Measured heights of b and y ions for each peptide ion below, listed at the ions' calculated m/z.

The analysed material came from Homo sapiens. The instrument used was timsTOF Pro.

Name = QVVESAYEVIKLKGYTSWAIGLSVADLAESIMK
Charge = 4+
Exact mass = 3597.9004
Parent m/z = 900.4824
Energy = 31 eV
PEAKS
228.134,82 <b2>
456.245,57 <b4>
538.786,85 <y10²⁺>
623.838,69 <b11²⁺>
678.349,40 <y6>
759.416,96 <y15²⁺>
906.460,17 <y8>
977.497,66 <y9>
1005.489,45 <b9>
1076.566,23 <y10>
1162.120,57 <b21²⁺>
1163.598,100 <y11>

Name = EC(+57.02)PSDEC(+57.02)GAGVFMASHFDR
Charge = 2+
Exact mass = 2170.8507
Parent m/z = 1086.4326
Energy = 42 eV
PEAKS
290.081,55 <b2>
387.133,31 <b3>
437.214,100 <y3>
474.165,28 <b4>
574.273,36 <y4>
589.192,39 <b5>
661.305,42 <y5>
718.235,53 <b6>
732.342,28 <y6>
863.383,36 <y7>
878.266,32 <b7>
935.287,29 <b8>
1006.324,7 <b9>
1010.451,5 <y8>
1109.520,38 <y9>
1162.414,10 <b11>
1166.541,12 <y10>
1294.600,17 <y12>
1309.482,25 <b12>

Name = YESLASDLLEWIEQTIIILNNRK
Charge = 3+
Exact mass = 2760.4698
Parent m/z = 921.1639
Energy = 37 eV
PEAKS
293.113,100 <b2>
380.145,59 <b3>
564.266,74 <b5>
644.384,29 <y5>
651.298,49 <b6>
727.938,59 <y12²⁺>
757.468,19 <y6>
766.325,76 <b7>
870.552,14 <y7>
879.409,55 <b8>
885.499,90 <y14²⁺>
942.041,52 <y15²⁺>
992.494,26 <b9>
998.583,16 <y16²⁺>
1056.097,61 <y17²⁺>
1084.684,38 <y9>
1099.613,78 <y18²⁺>
1135.131,44 <y19²⁺>
1235.189,21 <y21²⁺>

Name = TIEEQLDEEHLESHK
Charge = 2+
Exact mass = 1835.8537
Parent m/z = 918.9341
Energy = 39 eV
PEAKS
371.204,100 <y3>
601.283,52 <b5>
613.330,82 <y5>
714.367,88 <b6>
750.389,34 <y6>
1123.501,79 <y9>
1337.622,53 <b11>
1364.644,55 <y11>
1466.665,11 <b12>